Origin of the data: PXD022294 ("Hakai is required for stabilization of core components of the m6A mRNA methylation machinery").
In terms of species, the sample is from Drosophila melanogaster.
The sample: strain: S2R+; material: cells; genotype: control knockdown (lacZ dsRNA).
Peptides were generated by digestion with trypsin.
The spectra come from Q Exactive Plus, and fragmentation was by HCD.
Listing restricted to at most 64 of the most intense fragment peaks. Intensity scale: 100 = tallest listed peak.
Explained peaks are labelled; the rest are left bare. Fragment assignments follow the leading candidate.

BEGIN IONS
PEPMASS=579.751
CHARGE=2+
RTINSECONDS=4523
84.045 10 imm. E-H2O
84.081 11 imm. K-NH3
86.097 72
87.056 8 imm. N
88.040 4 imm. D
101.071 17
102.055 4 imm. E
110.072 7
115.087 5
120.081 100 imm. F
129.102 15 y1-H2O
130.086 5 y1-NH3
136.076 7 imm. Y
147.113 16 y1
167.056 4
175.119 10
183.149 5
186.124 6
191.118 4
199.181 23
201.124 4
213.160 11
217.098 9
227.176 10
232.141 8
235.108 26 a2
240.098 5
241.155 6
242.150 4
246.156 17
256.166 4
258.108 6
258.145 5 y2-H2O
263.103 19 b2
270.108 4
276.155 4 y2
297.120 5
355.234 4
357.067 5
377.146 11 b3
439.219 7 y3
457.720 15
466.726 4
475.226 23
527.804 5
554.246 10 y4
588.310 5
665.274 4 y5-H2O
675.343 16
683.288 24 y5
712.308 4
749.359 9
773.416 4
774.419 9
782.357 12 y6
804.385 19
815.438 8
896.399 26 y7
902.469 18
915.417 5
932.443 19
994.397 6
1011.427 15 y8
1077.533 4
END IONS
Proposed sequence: FDNVEDYEK
Confidence: 99%
PTMs: none
Matched intensity: 45%
Backbone bonds with an ion: 8 of 8